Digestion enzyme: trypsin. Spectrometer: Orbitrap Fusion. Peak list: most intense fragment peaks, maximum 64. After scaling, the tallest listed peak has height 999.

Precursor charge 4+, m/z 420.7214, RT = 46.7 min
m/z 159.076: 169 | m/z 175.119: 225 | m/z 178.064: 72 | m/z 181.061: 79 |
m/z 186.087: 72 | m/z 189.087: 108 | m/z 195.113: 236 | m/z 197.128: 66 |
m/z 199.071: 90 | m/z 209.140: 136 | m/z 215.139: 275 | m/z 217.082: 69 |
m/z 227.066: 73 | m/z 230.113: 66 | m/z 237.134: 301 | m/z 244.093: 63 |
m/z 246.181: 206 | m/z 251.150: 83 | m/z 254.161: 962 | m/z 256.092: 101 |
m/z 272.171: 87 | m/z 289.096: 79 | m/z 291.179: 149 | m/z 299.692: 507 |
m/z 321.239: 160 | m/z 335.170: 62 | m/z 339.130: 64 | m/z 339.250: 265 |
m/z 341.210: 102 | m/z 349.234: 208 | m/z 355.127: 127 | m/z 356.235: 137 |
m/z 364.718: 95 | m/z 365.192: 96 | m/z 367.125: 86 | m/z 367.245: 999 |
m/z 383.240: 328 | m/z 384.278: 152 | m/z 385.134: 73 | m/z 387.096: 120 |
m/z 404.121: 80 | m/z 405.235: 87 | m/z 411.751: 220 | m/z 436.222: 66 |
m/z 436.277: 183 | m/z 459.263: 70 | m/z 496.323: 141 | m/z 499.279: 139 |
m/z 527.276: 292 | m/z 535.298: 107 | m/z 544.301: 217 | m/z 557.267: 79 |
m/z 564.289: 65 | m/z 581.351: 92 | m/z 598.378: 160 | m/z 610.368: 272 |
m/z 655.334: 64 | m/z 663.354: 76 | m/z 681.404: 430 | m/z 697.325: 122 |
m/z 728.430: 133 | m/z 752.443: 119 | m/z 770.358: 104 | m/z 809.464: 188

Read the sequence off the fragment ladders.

The precursor appears at m/z 420.7214 with charge 4+; its neutral mass is 1678.856 Da.

y series read C-terminus first; origin at water plus a proton (19.018):
y2 246.181: +227.163 = a gap, perhaps K + V
y3 383.240: +137.059 = H
y4 496.323: +113.083 = L/I
y5 610.368: +114.045 = N
y6 681.404: +71.036 = A
y7 752.443: +71.039 = A
y8 809.464: +57.021 = G
Subtracting the last y ion from MH+: 870.40 = an open gap

b ladder (N-terminus first), start = proton (1.007):
b2 254.161: +253.154 = a gap, perhaps P + R
b3 367.245: +113.084 = L/I
b4 527.276: +160.031 = C(+57.02)
b5 655.334: +128.058 = Q
b6 770.358: +115.024 = D

From b 770.358, y 809.464 and the neutral mass: 101.05 = T

Partial sequence: (253.154 Da)LC(cam)QDTGAANLH(227.163 Da). L = Leu or Ile.

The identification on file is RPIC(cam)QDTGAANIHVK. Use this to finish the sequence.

RP weighs 253.154, for the gap of 253.154.
VK weighs 227.163, for the gap of 227.163.
Calculated mass 1678.857 Da; observed 1678.856 Da.

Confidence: 99%
Ions assigned: 367.245 is b3; 254.161 is b2; 681.404 is y6; 383.240 is y3; 237.134 is b2-NH3; 527.276 is b4; 610.368 is y5; 339.250 is a3; 175.119 is b3-H2O 2+; 349.234 is b3-H2O; 246.181 is y2; 809.464 is y8; 159.076 is int(TG); 496.323 is y4; 499.279 is a4; 752.443 is y7; 189.087 is int(DT-CO); 770.358 is b6; 365.192 is int(NIH); 199.071 is int(DT-H2O); 405.235 is y8 2+; 251.150 is int(IH); 404.121 is int(C(cam)QD); 289.096 is int(C(cam)Q); 186.087 is int(AN); 217.082 is int(DT); 230.113 is int(TGA); 655.334 is b5; 244.093 is int(QD)